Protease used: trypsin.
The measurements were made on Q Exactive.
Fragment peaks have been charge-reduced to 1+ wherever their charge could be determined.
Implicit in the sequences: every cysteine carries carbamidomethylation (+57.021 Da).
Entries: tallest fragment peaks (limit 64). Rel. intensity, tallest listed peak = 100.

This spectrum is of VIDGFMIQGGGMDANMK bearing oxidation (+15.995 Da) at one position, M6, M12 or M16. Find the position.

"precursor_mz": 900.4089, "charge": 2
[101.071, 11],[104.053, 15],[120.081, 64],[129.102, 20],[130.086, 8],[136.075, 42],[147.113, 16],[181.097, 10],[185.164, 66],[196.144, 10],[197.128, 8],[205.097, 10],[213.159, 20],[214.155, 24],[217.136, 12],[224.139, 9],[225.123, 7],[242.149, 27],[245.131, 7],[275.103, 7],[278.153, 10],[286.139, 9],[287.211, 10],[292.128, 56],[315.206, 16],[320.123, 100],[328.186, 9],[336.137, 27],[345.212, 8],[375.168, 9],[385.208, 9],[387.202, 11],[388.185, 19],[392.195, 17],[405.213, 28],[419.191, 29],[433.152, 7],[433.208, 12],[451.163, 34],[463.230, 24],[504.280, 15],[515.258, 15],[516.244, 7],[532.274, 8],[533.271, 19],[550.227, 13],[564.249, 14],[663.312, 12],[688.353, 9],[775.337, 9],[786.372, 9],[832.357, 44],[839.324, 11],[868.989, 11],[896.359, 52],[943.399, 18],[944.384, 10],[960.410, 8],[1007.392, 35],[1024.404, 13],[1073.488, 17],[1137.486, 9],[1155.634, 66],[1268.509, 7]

The peptide is VIDGFMIQGGGM(+15.99)DANMK, with the modification on M12. Judged by y2 at 278.153, y3 at 392.195 and y4 at 463.230, the fit is to M12 and not to M16. The signal assigned to b6 at 663.312, y9 at 896.359 and y10 at 1024.404 is compatible with M12 and not with M6.

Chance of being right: 0.99
Peaks accounted for: 101.071 is immonium Q, 104.053 is immonium M, 120.081 is immonium F, 129.102 is y1-18, 130.086 is y1-17, 147.113 is y1, 185.164 is a2, 213.159 is b2, 278.153 is y2, 286.139 is internal-IDG, 320.123 is internal-DGF, 328.186 is b3, 336.137 is internal-GFM, 375.168 is y3-17, 385.208 is b4, 392.195 is y3, 433.208 is internal-IDGF, 451.163 is internal-DGFM, 463.230 is y4, 504.280 is a5, 532.274 is b5, 663.312 is b6, 775.337 is y8-64, 832.357 is y9-64, 839.324 is y8, 896.359 is y9, 1007.392 is y10-17, 1024.404 is y10, 1137.486 is y11